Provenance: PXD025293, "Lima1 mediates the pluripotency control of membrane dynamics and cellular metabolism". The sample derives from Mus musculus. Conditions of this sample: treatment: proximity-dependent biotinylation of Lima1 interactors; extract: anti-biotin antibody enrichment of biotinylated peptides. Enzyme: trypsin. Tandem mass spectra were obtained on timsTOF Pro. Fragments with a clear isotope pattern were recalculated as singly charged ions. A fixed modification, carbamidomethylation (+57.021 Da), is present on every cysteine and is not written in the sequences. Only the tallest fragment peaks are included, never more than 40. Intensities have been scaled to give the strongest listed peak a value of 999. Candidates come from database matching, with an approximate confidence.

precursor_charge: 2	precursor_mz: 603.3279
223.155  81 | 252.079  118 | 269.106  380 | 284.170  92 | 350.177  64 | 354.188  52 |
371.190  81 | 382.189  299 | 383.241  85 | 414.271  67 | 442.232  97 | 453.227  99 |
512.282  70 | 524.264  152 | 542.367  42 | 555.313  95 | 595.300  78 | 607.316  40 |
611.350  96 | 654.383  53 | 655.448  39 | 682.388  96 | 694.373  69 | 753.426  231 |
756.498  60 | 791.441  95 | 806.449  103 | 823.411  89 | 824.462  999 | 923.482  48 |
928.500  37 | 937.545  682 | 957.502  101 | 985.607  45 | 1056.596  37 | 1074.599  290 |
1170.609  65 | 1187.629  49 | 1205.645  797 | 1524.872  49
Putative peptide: MHIAAAVEVHK (very strong)
Modifications: none
Molecular formula: C53H88N16O14S
Intensity explained: 79%
Bonds covered: 9 of 10
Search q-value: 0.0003
Protein: Fumarate hydratase, mitochondrial (Fh, P97807)
Residues: 192-202
Organism: Mus musculus
Termini: one end was not made by the enzyme
Order taken from the database: H10-K11
Assignments: [(824.462, "y8"), (1205.645, "parent"), (937.545, "y9"), (269.106, "b2"), (382.189, "b3"), (1074.599, "y10"), (753.426, "y7"), (524.264, "b5"), (806.449, "y8-H2O"), (453.227, "b4"), (682.388, "y6"), (611.350, "y5"), (284.170, "y2"), (823.411, "b8"), (383.241, "y3"), (371.190, "internal AAVE"), (595.300, "b6"), (512.282, "y4"), (694.373, "b7"), (1056.596, "y10-H2O")]